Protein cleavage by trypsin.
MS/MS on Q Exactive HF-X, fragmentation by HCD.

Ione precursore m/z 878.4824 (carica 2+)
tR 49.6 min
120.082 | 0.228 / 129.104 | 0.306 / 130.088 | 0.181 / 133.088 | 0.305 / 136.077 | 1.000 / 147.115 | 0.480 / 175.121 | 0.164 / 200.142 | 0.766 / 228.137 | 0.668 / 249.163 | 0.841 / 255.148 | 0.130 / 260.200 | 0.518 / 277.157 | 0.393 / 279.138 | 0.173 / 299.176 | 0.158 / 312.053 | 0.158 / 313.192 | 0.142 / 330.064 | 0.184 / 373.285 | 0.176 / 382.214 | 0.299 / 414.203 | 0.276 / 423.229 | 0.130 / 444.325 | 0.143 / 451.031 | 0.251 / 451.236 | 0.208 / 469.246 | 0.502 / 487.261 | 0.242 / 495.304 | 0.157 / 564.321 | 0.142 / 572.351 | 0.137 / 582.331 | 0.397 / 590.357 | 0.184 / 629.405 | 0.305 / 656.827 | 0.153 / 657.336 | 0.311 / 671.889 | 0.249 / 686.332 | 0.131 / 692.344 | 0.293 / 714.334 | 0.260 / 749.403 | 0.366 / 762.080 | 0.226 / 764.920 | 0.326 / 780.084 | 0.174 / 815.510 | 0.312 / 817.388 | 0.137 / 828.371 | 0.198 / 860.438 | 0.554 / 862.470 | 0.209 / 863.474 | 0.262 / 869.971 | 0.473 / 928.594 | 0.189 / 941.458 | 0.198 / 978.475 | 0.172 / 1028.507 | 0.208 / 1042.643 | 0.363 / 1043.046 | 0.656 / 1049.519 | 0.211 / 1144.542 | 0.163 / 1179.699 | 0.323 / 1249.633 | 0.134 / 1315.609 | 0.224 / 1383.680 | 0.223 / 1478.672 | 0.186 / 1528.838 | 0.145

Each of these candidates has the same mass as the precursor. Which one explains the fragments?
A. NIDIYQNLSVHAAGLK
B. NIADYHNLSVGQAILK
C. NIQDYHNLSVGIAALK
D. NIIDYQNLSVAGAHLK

The answer is NIADYHNLSVGQAILK, option B.

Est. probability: 99%
Fragment matches:
- 136.08: Imm-Y
- 200.14: a2
- 228.14: b2
- 260.20: y2
- 147.12: y1
- 869.97: parent-NH3++
- 1042.64: y10
- 764.92: y14++
- 1179.70: y11
- 815.51: y8
- 129.10: y1-H2O
- 629.41: y6
- 692.34: b13++
- 414.20: b4
- 714.33: b6
- 671.89: y12++
- 1383.68: b13
- 828.37: b7
- 941.46: b8
- 928.59: y9
- 590.36: y11++
- 130.09: y1-NH3
- 373.29: y3
- 299.18: b3
- 656.83: b12++
- 1528.84: y14
- 444.33: y4
- 313.19: internal-QAI
- 686.33: a6